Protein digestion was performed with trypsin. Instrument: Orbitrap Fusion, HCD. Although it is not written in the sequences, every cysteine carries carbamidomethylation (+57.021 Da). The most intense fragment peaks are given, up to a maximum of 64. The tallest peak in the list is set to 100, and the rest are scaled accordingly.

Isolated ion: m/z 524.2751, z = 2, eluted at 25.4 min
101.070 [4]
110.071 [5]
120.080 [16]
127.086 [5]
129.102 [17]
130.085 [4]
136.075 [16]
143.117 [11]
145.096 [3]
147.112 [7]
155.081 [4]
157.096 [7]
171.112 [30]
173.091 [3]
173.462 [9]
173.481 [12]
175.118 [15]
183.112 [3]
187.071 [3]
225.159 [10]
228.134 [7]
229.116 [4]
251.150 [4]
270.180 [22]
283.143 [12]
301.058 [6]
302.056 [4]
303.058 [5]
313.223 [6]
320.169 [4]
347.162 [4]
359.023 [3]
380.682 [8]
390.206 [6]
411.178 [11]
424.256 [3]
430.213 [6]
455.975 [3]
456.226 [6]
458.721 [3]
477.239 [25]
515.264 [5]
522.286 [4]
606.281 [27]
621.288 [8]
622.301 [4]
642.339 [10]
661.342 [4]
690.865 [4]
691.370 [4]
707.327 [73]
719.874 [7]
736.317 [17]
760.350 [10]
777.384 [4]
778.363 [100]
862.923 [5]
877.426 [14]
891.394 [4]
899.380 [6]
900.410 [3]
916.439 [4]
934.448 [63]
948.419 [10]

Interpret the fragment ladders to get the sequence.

The 2+ precursor ion, m/z 524.2751, has neutral mass 1046.536 Da.

For the y series, read from the C-terminus and start from water plus a proton (19.018):
y1 175.118: +156.100 = R
y3 390.206: +215.088 = a gap consistent with N + T, or Q + S
y4 477.239: +87.033 = S
y5 606.281: +129.042 = E
y6 707.327: +101.046 = T
y7 778.363: +71.036 = A
y8 877.426: +99.063 = V
y9 934.448: +57.022 = G
The gap from the last y ion to the whole peptide (MH+) is 113.09, which corresponds to L/I

b fragments, read from the N-terminus, starting with one proton (1.007):
b2 171.112: +170.105 = a gap consistent with A + V, or G + L/I
b3 270.180: +99.068 = V

Sequence with mass gaps: LGVATES<215.088>R. Mass does not tell L from I, so L stands for either.

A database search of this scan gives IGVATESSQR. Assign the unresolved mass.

SQ accounts for the 215.088 gap (calc. 215.091).
Total: 1046.536 Da calculated, 1046.536 Da from the precursor.

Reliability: 0.99
Peak identities: 101.07 (immonium Q); 129.10 (internal GV-CO); 143.12 (a2); 145.10 (internal AT-CO); 155.08 (internal AT-H2O); 157.10 (internal GV); 171.11 (b2); 173.09 (internal AT); 175.12 (y1); 228.13 (internal GVA); 270.18 (b3); 380.68 (y7-H2O²⁺); 390.21 (y3); 424.26 (b5-H2O); 430.21 (y8-H2O²⁺); 458.72 (y9-H2O²⁺); 477.24 (y4); 515.26 (precursor-H2O²⁺); 606.28 (y5); 707.33 (y6); 760.35 (y7-H2O); 778.36 (y7); 877.43 (y8); 916.44 (y9-H2O); 934.45 (y9)